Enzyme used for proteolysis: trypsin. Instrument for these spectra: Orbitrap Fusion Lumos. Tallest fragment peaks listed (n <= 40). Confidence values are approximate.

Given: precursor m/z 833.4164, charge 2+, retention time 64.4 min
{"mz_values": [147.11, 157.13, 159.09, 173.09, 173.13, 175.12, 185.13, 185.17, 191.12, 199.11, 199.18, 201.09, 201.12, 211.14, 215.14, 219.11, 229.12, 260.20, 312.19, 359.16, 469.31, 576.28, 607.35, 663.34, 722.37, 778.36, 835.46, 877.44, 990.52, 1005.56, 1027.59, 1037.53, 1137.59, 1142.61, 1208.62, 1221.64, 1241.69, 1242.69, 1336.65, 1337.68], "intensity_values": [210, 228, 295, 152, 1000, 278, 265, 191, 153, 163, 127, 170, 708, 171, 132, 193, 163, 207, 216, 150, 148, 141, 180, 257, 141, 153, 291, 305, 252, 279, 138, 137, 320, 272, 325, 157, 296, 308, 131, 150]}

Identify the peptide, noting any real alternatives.
SLEDSEGILN(+0.98)AFEIK (almost certain, 99%)

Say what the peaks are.
173.13: a2 | 201.12: b2 | 835.46: y7 | 1005.56: y9 | 147.11: y1 | 260.20: y2 | 607.35: y5 | 1221.64: y11 | 722.37: y6